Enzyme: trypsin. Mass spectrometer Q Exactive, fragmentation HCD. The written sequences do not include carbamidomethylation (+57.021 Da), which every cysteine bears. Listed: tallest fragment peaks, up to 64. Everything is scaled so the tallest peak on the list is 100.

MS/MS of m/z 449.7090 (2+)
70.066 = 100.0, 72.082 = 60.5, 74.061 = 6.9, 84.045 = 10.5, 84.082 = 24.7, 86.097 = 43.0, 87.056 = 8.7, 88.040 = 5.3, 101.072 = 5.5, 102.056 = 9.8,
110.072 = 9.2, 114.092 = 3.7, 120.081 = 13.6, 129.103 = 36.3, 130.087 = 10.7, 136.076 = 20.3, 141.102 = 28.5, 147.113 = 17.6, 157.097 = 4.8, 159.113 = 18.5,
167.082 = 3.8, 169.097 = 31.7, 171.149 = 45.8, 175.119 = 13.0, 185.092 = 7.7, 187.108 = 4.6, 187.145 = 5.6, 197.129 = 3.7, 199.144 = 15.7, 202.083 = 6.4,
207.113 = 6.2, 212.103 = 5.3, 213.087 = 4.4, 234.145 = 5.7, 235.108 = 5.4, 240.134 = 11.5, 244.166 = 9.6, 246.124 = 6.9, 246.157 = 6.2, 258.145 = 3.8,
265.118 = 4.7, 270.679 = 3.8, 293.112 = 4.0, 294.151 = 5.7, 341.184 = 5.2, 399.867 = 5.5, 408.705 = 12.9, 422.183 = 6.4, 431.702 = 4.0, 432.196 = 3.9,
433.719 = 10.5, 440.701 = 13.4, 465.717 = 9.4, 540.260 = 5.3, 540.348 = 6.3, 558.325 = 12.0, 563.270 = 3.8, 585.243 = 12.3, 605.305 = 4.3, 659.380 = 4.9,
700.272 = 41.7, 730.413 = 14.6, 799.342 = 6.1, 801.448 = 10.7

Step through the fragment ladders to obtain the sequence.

Since the precursor at m/z 449.7090 has charge 2+, its neutral mass is 897.403 Da.

Reading from the C-terminal end, the y series starts at water plus a proton (19.018):
y1 175.119: +156.101 = R
y3 422.183: +247.064 = possibly C(+57.02) + S
y4 585.243: +163.060 = Y
y5 700.272: +115.029 = D
y6 799.342: +99.070 = V
Difference between MH+ and the last y ion: 99.07 = V

Partial sequence: VVDY<gap 247.064>R.

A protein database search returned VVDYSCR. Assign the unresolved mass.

247.064: SC(cam), 247.063 by calculation
Its calculated mass is 897.401 Da, and the precursor gives 897.403.

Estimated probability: 0.98
Assigned peaks: 175.119 = y1, 422.183 = y3, 585.243 = y4, 700.272 = y5, 799.342 = y6, 199.144 = b2, 171.149 = a2, 440.701 = prec-H2O++, 72.082 = immonium V, 88.040 = immonium D, 136.076 = immonium Y